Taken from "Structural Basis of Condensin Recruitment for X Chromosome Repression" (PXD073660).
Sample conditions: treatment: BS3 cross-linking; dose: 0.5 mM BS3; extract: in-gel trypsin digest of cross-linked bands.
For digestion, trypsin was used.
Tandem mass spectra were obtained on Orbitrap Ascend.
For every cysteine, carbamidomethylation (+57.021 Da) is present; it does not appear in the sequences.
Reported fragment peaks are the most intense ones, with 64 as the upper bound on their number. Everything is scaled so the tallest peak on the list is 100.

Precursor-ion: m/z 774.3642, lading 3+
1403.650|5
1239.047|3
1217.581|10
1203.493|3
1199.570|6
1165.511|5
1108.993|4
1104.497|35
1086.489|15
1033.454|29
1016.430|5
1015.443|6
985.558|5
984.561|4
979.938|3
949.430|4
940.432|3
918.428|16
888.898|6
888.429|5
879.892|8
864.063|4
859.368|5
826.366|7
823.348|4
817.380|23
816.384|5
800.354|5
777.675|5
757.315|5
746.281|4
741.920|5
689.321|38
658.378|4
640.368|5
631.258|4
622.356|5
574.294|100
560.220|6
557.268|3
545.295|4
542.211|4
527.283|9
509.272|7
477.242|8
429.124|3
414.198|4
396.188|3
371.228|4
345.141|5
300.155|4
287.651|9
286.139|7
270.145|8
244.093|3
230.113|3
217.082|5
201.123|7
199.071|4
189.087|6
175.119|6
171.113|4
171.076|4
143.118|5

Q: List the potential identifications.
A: STVGSILDDSELADTQDPSTNR
ID confidence: very high

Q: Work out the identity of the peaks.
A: 171.076 b2-H2O, 175.119 y1, 189.087 b2, 199.071 int SE-H2O, 201.123 int TV, 217.082 int SE, 230.113 int TQ, 244.093 int QD, 270.145 b3-H2O, 286.139 int PST, 287.651 y5 2+, 300.155 int LAD, 345.141 int DTQ, 371.228 int GSIL, 414.198 b5-H2O, 477.242 y4, 527.283 b6-H2O, 545.295 b6, 557.268 y5-NH3, 574.294 y5, 640.368 b7-H2O, 658.378 b7, 689.321 y6, 800.354 y7-NH3, 817.380 y7, 823.348 y15-H2O 2+, 879.892 y16-H2O 2+, 888.429 b9, 888.898 y16 2+, 918.428 y8, 1015.443 y9-H2O, 1016.430 y9-NH3, 1033.454 y9, 1086.489 b11-H2O, 1104.497 b11, 1199.570 b12-H2O, 1217.581 b12, 1403.650 b14

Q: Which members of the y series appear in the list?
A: y1, y4, y5, y6, y7, y8, y9 and y16.

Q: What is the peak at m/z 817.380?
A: The peak at m/z 817.380 is y7: the last 7 residues (QDPSTNR), charge 1+.

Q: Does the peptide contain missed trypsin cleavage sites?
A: None present.

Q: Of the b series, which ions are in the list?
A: b2, b6, b7, b9, b11, b12 and b14.